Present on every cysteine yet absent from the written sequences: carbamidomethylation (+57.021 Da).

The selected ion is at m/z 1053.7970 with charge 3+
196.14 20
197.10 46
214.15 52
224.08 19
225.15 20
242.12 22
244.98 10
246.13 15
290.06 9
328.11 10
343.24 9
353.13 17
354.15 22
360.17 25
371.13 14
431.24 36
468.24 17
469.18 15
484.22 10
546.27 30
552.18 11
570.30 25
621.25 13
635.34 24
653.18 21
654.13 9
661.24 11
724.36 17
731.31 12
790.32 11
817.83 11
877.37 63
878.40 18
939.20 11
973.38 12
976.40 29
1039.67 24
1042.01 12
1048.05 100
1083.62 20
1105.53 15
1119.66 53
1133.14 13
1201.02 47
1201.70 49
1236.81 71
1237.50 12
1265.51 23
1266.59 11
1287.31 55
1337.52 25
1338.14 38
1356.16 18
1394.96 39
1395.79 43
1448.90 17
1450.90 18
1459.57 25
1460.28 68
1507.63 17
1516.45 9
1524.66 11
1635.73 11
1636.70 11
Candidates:
* QLEDTTAYCGERVELECEVSEDDANVK (99%)
Formula: C128H203N35O54S2
Calculated monoisotopic mass: 3158.3656 Da
Mass error: +1.1 ppm
Bonds covered: 20 of 26
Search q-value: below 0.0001
Protein: Myosin-binding protein C, slow-type (MYBPC1, Q00872)
Position in protein: 347-373
Observed mass: 3158.369 Da
Peak identities:
mz,ion
246.13,y2
360.17,y3
431.24,y4
546.27,y5
661.24,y6
790.32,y7
877.37,y8
976.40,y9
1105.53,y10
1265.51,y11
1507.63,y13
1039.67,y18++
1119.66,y19++
1201.02,y20++
1236.81,y21++
1287.31,y22++
1337.52,y23++
1394.96,y24++
1459.57,y25++
1516.45,y26++
242.12,b2
371.13,b3
224.08,b2-H2O
225.15,b2-NH3
353.13,b3-H2O
354.15,b3-NH3
468.24,b4-H2O
817.83,b14-H2O++
1083.62,b18-H2O++
1133.14,b19-H2O++
1356.16,b23-H2O++
214.15,a2
731.31,a7
343.24,a3 or y3-NH3
570.30,b5-NH3 or b10++
1048.05,precursor-H2O+++
878.40,y8 isotope
1266.59,y11 isotope

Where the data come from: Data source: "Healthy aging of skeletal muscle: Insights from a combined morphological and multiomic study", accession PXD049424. The sample was prepared from Homo sapiens. Recorded for this sample: material: skeletal muscle biopsy; clinical group: healthy (no neuromuscular disorder); extract: whole tissue protein lysate, tryptic digest. The protein sample was treated with trypsin for digestion. Data were collected with HCD fragmentation on Orbitrap Fusion Lumos. MS2 resolution: low (0.5 m/z tolerance).